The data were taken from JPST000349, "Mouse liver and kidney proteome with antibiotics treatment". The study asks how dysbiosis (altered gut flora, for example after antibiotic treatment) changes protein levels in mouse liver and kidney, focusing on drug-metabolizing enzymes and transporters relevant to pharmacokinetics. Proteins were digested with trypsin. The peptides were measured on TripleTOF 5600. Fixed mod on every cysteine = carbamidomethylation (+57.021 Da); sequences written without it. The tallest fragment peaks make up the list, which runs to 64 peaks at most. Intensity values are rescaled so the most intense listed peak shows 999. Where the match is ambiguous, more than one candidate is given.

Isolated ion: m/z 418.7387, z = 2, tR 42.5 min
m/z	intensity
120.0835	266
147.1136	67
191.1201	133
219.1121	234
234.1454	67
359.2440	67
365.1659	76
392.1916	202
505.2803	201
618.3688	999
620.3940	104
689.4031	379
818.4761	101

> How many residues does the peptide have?
7 amino acid residues.

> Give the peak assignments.
F immonium = 120.0835, y1 = 147.1136, a2 = 191.1201, b2 = 219.1121, y3 = 392.1916, y4 = 505.2803, y5 = 618.3688, y6 = 689.4031

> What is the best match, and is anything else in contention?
{"FALINMK": 0.99}

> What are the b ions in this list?
b2.

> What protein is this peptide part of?
Cytochrome P450 3A13 (Cyp3a13, Q64464), residues 447 to 453.

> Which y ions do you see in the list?
y1, y3, y4, y5 and y6.

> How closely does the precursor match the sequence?
A theoretical m/z of 418.7386 puts the error at +0.3 ppm.